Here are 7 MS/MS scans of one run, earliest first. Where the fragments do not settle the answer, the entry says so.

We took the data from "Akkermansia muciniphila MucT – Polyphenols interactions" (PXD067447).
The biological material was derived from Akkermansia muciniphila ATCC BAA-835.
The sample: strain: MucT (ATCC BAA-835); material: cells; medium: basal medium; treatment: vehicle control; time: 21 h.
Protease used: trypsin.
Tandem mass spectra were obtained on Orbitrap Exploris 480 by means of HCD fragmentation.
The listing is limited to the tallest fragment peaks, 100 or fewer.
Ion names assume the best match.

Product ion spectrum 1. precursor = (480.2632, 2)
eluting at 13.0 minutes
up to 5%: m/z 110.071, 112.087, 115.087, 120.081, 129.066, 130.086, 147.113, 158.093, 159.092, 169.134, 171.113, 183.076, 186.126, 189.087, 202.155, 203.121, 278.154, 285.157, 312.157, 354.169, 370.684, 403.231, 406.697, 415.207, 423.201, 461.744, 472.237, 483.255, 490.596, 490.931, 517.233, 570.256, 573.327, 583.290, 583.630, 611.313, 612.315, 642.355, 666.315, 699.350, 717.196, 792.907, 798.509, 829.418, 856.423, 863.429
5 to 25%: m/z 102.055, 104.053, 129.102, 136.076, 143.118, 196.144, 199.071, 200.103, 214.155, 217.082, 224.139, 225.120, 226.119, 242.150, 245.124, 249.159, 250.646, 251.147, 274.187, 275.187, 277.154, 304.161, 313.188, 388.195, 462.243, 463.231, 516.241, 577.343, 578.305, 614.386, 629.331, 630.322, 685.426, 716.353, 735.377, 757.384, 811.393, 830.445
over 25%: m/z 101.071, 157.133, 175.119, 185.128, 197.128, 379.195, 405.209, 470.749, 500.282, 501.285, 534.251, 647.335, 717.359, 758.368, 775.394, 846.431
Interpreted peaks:
175.119 y_1 +R
304.161 y_2 +E
405.209 y_3 +T
534.251 y_4 +E
647.335 y_5 +L
775.394 y_6 +Q
846.431 y_7 +A
185.128 b_2 +LA
313.188 b_3 +Q
158.093 y_1-NH3
516.241 y_4-H2O
757.384 y_6-H2O
758.368 y_6-NH3
379.195 y_6-H2O^2
415.207 y_7-NH3^2
157.133 a_2
200.103 internal AQ
214.155 internal QL-CO
242.150 internal QL
472.237 internal QLET
101.071 immonium Q
102.055 immonium E
112.087 immonium R-NH3
Top hit: LAQLETER
Confidence: 0.99
Precursor error: +3.6 ppm
Backbone bonds with an ion: 7 of 7
Observed mass: 958.512 Da
Residues whose order the peaks leave open: none

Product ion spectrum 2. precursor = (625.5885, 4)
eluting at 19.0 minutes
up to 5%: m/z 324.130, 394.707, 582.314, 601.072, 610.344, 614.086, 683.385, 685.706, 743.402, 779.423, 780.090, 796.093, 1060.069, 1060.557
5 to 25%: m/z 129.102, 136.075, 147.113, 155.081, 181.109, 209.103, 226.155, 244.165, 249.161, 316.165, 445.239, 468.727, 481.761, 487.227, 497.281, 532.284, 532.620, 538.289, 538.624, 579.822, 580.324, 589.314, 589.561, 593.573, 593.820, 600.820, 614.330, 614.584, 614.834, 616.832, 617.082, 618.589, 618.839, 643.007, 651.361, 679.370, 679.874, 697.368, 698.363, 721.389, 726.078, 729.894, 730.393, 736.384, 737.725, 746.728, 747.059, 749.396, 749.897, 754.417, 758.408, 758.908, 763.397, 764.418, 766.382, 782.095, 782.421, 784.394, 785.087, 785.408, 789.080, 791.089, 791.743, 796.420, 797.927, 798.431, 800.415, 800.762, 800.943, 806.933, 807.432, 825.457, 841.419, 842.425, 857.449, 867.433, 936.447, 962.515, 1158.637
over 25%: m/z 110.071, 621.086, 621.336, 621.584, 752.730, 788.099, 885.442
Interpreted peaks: no ion series assigned
Top hit: no peptide assigned
Observed mass: 2498.325 Da

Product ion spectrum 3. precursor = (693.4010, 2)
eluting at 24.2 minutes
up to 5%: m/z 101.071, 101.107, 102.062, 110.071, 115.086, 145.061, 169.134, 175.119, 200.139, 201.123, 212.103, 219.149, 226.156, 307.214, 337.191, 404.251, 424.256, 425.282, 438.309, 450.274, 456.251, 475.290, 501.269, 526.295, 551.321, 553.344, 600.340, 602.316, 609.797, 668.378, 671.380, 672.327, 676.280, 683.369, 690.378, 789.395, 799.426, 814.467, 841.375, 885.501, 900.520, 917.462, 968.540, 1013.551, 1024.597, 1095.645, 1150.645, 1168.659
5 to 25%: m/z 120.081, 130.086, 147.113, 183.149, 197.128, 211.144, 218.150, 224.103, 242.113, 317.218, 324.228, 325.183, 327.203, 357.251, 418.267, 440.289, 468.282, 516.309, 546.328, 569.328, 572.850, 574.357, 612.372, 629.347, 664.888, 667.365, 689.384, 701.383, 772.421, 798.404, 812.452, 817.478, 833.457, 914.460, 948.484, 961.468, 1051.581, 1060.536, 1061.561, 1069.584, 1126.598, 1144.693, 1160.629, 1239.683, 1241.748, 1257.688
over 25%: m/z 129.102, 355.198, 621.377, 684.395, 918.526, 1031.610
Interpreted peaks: no ion series assigned
Top hit: no confident match
Observed mass: 1384.787 Da
Some peaks fit a peptide that may have been co-isolated: NPIVYMGIAGHGR, 2+, precursor 692.86. Ions: y_1 175.119, b_2 212.103, b_4 424.256, y_7 667.365, y_8 798.404, y_9 961.468, y_10 1060.536

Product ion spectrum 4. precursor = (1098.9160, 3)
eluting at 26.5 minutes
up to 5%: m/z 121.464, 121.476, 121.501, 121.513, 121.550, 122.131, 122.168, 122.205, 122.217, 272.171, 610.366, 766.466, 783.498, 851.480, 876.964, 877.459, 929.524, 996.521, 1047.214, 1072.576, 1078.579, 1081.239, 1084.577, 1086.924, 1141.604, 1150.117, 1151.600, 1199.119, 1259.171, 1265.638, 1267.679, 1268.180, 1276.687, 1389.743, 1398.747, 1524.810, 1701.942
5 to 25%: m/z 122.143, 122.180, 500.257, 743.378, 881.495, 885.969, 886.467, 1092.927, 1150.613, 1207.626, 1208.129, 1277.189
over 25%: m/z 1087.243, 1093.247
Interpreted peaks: no ion series assigned
Top hit: none found
Observed mass: 3293.726 Da

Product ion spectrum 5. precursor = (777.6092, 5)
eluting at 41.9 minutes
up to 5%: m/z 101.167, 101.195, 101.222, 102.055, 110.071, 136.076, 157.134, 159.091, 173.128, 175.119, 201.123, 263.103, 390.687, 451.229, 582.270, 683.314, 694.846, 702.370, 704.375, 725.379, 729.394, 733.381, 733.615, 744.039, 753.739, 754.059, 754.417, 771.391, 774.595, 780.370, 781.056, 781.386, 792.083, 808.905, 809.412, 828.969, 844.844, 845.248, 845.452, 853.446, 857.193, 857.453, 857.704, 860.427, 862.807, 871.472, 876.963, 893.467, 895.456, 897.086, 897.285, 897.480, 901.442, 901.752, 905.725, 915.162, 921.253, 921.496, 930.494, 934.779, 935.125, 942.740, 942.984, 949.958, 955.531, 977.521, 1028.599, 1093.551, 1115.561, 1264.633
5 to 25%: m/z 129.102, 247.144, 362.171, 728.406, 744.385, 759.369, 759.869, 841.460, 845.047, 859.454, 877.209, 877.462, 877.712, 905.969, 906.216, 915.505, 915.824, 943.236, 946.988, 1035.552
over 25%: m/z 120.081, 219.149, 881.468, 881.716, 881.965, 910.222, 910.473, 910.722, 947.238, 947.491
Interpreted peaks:
175.119 y_1 +R
451.229 y_3 +FE
582.270 y_4 +M
683.314 y_5 +T
780.370 y_6 +P
390.687 y_6^2
1264.633 y_11
247.144 b_2 +VF
362.171 b_3 +D
1035.552 b_27^3
219.149 a_2
102.055 immonium E
120.081 immonium F
136.076 immonium Y
159.091 immonium W
Top hit: VFDPNCLTIVWARRFAAYKRPDLVTGNPTMFER
Confidence: 0.85
Precursor error: +7.3 ppm
Backbone bonds with an ion: 8 of 32
Observed mass: 3883.010 Da
Residues whose order the peaks leave open: V1-F2, P4-D22, L23-N27, F31-E32

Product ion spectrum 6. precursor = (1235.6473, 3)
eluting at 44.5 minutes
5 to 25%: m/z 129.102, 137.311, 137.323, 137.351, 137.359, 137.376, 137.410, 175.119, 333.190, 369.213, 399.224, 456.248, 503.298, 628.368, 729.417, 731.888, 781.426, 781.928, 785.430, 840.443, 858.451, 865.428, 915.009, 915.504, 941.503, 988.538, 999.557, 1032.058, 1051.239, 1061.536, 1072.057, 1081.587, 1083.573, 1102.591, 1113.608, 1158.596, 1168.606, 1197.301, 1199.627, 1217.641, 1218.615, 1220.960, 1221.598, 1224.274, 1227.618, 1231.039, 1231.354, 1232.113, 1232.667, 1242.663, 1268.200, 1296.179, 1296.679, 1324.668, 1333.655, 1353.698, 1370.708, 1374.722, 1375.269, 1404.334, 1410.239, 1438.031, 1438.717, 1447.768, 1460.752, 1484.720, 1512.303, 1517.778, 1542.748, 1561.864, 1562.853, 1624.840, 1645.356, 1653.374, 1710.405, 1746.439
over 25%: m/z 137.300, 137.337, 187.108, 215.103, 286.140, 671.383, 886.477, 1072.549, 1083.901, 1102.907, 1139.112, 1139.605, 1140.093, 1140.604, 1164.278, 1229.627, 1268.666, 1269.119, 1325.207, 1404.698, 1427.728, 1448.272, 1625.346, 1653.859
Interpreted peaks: no ion series assigned
Top hit: none found
Observed mass: 3703.920 Da

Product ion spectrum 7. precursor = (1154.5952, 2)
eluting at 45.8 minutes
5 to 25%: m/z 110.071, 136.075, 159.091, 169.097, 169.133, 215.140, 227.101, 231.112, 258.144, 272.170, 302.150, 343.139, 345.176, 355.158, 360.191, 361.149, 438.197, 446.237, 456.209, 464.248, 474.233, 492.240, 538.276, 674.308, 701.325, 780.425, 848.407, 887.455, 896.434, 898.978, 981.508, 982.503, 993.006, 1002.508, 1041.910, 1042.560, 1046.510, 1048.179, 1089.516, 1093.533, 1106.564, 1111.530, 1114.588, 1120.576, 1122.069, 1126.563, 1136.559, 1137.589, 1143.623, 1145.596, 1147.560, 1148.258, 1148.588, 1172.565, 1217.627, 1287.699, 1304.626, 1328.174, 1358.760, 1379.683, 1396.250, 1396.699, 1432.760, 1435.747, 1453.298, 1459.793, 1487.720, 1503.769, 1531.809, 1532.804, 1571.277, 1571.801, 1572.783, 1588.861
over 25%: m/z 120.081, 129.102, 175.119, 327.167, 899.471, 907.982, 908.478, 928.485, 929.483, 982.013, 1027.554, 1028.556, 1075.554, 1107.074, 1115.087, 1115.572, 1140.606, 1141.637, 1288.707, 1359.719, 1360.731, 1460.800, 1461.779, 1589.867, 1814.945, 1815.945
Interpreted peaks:
464.248 y_4
1379.683 y_13
674.308 b_7
929.483 b_9 +RV
1042.560 b_10 +L
1143.623 b_11 +T
887.455 b_17^2
129.102 y_1-H2O
446.237 y_4-H2O
1147.560 y_11-H2O
981.508 y_18-H2O^2
1089.516 y_21-NH3^2
1145.596 precursor-H2O^2
136.075 immonium Y
982.013 y_18-H2O^2+i
Top hit: IAGSCIERVLTSDTVPMAYGPK
Confidence: 0.35
Observed mass: 2307.176 Da